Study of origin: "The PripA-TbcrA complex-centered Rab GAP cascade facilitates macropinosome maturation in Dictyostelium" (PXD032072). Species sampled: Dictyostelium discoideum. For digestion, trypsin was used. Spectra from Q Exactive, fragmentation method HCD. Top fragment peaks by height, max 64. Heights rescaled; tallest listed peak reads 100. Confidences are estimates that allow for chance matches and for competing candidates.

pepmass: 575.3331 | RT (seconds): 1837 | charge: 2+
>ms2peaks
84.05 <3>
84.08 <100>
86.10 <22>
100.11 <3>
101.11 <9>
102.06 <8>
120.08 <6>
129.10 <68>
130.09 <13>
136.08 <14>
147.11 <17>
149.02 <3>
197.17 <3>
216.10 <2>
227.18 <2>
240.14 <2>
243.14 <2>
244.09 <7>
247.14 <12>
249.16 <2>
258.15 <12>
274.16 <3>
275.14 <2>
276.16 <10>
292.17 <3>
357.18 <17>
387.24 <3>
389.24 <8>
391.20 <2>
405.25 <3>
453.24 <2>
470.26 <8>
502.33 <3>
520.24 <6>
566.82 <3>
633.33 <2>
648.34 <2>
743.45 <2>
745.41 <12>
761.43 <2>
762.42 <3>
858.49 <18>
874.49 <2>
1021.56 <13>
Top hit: KYINELIEK, probability 0.55 or KYNIELIEK, probability 0.20
Neutral mass: 1148.652 Da
Interpreted peaks, taking the likeliest candidate:
84.05  immonium E-H2O
84.08  immonium K-NH3
86.10  immonium L/I
101.11  a1
102.06  immonium E
129.10  y1-H2O
130.09  y1-NH3
136.08  immonium Y
147.11  y1
258.15  y2-H2O
274.16  b2-H2O
275.14  b2-NH3
276.16  y2
292.17  b2
357.18  internal-INE
387.24  b3-H2O
389.24  y3
391.20  internal-YIN
405.25  b3
470.26  internal-INEL
502.33  y4
520.24  internal-YINE
566.82  parent-NH3++
648.34  b5
745.41  y6
761.43  b6
858.49  y7
1021.56  y8